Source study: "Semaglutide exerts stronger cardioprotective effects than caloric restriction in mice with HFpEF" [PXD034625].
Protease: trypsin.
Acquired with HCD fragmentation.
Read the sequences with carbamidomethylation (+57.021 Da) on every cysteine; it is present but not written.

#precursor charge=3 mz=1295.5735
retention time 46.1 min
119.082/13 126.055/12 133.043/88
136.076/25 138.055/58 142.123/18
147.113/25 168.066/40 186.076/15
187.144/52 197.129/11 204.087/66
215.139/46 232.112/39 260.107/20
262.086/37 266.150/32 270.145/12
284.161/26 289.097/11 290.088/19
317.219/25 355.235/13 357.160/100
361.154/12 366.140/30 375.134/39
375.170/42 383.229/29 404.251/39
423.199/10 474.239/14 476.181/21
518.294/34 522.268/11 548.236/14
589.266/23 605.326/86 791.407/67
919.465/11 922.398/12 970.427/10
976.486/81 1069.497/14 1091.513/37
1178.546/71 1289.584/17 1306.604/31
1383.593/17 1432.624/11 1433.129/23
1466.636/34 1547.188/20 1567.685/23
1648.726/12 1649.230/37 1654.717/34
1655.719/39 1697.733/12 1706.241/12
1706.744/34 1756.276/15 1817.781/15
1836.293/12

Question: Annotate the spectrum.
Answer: 147.11: y1 +K, 317.22: y3 +GL, 404.25: y4 +S, 518.29: y5 +N, 605.33: y6 +S, 791.41: y7 +W, 919.47: y8 +Q, 976.49: y9 +G, 1091.51: y10 +D, 1178.55: y11 +S, 1466.64: y13 +CQ, 1567.69: y14 +T, 1654.72: y15 +S, 1817.78: y16 +Y, 1432.62: y26^2, 1648.73: y30^2, 1706.24: y31^2 +D, 215.14: b2 +IT, 375.17: b3 +C, 474.24: b4 +V, 589.27: b5 +D, 922.40: b8 +GFE, 1306.60: b12, 1697.73: y31-NH3^2, 197.13: b2-H2O, 357.16: b3-H2O, 187.14: a2, 232.11: CV-CO internal, 260.11: CV internal, 262.09: TC internal, 289.10: CQ internal, 361.15: TCV internal, 375.13: CVD internal, 423.20: VEGH internal, 476.18: TCVD internal, 133.04: immonium C(cam), 136.08: immonium Y, 1433.13: y26^2 iso1, 1649.23: y30^2 iso1, 1655.72: y15 iso1, 1706.74: y31^2 iso1

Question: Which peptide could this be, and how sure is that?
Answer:
1. ITCVDGFEVVEGHVSSTSYYSTCQSDGQWSNSGLK [99%]

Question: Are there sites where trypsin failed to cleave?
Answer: None present.

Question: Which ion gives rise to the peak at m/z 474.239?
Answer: The ion at m/z 474.239 is b4, corresponding to the first 4 residues (ITCV), charge 1+.

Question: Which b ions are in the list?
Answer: b2, b3, b4, b5, b8 and b12.

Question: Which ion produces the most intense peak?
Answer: m/z 357.160 is labelled b3-H2O, which refers to the first 3 residues (ITC), charge 1+ after loss of water.